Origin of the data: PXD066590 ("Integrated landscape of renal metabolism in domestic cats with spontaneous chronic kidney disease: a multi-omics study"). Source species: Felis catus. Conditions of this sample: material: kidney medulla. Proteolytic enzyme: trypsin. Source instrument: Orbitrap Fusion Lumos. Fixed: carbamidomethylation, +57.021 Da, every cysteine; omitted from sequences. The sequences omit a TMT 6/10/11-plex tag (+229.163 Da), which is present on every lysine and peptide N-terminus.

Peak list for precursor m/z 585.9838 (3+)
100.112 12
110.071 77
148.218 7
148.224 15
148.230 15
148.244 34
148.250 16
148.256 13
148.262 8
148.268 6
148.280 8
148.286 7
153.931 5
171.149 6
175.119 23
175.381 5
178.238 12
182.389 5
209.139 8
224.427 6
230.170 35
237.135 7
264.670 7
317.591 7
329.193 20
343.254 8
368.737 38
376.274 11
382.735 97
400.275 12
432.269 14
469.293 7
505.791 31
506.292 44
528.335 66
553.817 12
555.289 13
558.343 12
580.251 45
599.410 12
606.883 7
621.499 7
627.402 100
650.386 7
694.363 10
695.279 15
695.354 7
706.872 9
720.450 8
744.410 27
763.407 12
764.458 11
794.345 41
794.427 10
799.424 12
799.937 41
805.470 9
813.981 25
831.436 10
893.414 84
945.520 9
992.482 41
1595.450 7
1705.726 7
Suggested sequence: GLQVHVVVDACSSR (confident)
Calculated mass: 1754.9300 Da
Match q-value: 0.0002
Observed mass: 1754.930 Da
Stretches of unproven order: G1-L2, A10-S13
What each peak is:
175.12 y1
580.25 y5
695.28 y6
794.35 y7
893.41 y8
992.48 y9
400.28 b2
528.34 b3
627.40 b4
764.46 b5
382.74 b5 2+
432.27 b6 2+
599.41 a4
209.14 VH-CO internal
237.14 VH internal
110.07 Imm-H
230.17 whole tag